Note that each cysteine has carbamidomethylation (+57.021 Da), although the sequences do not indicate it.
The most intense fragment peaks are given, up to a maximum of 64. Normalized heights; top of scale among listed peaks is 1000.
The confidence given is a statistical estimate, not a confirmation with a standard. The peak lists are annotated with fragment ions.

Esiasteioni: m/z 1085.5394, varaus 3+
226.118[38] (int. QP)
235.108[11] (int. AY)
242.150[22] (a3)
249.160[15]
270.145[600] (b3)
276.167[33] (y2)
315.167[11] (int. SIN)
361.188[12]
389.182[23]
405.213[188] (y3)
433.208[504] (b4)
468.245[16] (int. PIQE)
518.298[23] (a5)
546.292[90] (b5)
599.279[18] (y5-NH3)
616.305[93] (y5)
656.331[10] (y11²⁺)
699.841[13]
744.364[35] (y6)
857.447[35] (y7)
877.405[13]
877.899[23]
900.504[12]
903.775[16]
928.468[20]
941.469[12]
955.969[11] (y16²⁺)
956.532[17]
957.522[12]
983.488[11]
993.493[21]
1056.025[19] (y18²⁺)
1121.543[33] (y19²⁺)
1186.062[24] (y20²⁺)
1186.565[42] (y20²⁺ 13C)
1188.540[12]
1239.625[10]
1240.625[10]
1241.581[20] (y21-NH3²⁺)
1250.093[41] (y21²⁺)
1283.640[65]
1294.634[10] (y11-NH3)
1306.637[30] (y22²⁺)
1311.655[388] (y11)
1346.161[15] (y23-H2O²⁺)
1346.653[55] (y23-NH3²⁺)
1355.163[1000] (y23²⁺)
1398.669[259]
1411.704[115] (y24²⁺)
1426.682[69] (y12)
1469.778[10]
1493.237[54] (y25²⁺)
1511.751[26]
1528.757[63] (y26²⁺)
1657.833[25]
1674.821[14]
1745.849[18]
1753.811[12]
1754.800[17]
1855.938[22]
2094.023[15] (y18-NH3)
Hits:
  (+26)-TAAYIPIQEMSINRVDDPEEVLQPNETR, probability 0.90
Calculated mass: 3253.5925 Da
Precursor mass error: +1.2 ppm
Bond coverage: 17 of 27
Protein match: Small ribosomal subunit protein bS1A (rps1A, P73530)
Residues: 54-81
Neutral mass: 3253.596 Da

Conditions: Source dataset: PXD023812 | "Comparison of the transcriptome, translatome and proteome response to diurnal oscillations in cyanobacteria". Sampled organism(s): Synechocystis sp. PCC 6803 substr. GT-I. Experimental condition: strain: PCC 6803 substrain GT-I; material: cells; medium: BG-11; setting: turbidostat photobioreactor, artificial day-night light regime, 7% CO2. The proteins were cleaved with trypsin. Instrument used: Q Exactive HF. Fragmentation used: HCD.